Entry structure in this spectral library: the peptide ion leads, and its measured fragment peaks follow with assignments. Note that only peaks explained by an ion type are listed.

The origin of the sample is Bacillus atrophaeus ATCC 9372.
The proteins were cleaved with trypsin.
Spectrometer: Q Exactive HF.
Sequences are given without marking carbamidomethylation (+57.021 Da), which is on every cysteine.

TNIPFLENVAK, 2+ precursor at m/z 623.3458
86.097 = 0.13 imm. L/I
87.056 = 0.01 imm. N
120.081 = 0.02 imm. F
129.102 = 0.04 y1-H2O
130.087 = 0.01 y1-NH3
147.112 = 0.03 y1
188.102 = 0.05 a2
198.086 = 0.03 b2-H2O
199.071 = 0.04 b2-NH3
200.137 = 0.01 y2-H2O
216.097 = 1.00 b2
217.133 = 0.04 int. PF-CO
218.150 = 0.02 y2
228.132 = 0.01 int. NI
245.128 = 0.04 int. PF
301.186 = 0.01 a3
312.157 = 0.01 b3-NH3
317.217 = 0.01 y3
329.180 = 0.06 b3
358.212 = 0.03 int. IPF
431.260 = 0.04 y4
459.257 = 0.13 y8(2+)
487.253 = 0.04 int. PFLE
515.796 = 0.01 y9(2+)
556.280 = 0.01 b5-NH3
560.302 = 0.04 y5
601.299 = 0.04 int. PFLEN
673.387 = 0.08 y6
700.367 = 0.08 int. PFLENV
820.457 = 0.08 y7
900.474 = 0.03 y8-NH3
917.507 = 0.55 y8
1030.592 = 0.03 y9
Estimated probability: 99%

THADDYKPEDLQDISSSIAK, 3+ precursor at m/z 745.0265
201.123 = 0.12 y2-NH3
218.148 = 0.28 y2
221.103 = 0.08 b2-H2O
239.113 = 1.00 b2
302.097 = 0.19 int. ADD
310.150 = 0.20 b3
331.233 = 0.09 y3
342.129 = 0.13 int. PED
540.204 = 0.19 b5
592.326 = 0.30 y6
698.293 = 0.10 int. PEDLQD
701.849 = 0.15 y13(2+)
702.356 = 0.15 y13(2+) iso1
703.263 = 0.23 b6
705.405 = 0.21 y7
711.344 = 0.26 y19(3+)
739.019 = 0.08 prec-H2O(3+)
764.827 = 0.14 b13(2+)
820.441 = 0.37 y8
831.359 = 0.16 b7
847.419 = 0.11 y15(2+)
931.471 = 0.11 y9-NH3
948.485 = 0.23 y9
962.442 = 0.09 y17(2+)
997.980 = 0.50 y18(2+)
1061.574 = 0.12 y10
1176.586 = 0.19 y11
1402.704 = 0.63 y13
Estimated probability: 99%

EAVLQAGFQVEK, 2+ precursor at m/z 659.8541
120.080 = 0.47 imm. F
129.102 = 1.00 y1-H2O
147.112 = 0.26 y1
173.091 = 0.17 a2
183.075 = 0.16 b2-H2O
201.087 = 0.69 b2
242.150 = 0.16 int. LQ
282.143 = 0.12 b3-H2O
300.154 = 0.34 b3
444.731 = 0.16 y8-H2O(2+)
486.248 = 0.12 y4-NH3
707.368 = 0.42 y6
778.404 = 0.63 y7
889.436 = 0.28 y8-NH3
906.450 = 0.30 y8
1019.549 = 0.53 y9
Estimated probability: 99%